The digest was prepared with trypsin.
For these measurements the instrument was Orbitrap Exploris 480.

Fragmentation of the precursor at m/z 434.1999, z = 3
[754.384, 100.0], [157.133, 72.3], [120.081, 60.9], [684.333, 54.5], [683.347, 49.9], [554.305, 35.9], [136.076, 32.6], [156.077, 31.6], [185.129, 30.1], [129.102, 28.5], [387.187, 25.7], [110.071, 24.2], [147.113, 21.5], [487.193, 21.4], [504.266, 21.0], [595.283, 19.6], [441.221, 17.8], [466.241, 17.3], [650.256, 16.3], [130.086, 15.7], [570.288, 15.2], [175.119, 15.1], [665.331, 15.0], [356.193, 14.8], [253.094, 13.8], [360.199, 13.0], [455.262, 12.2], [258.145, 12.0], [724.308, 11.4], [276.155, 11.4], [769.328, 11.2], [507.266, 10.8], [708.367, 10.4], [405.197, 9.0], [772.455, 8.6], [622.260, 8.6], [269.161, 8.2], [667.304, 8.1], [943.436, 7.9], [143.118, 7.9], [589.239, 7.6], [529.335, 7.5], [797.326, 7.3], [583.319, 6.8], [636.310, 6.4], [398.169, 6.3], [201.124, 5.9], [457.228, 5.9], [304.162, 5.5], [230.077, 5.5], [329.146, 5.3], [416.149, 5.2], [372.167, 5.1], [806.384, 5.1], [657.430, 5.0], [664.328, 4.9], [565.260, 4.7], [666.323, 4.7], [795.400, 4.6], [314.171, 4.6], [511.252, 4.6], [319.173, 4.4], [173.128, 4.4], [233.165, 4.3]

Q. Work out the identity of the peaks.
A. {"y(1) +K": 147.113, "y(2) +E": 276.155, "y(3) +E": 405.197, "y(4) +V": 504.266, "b(3) +AYH": 372.167, "b(4) +D": 487.193, "b(5) +Y": 650.256, "b(6) +F": 797.326, "y(1)-H2O": 129.102, "y(1)-NH3": 130.086, "y(2)-H2O": 258.145, "y(3)-H2O": 387.187, "a(5)": 622.260, "a(6)": 769.328, "imm(H)": 110.071, "imm(F)": 120.081, "imm(Y)": 136.076}

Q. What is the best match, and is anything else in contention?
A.
- AYHDYFVEEK (firm)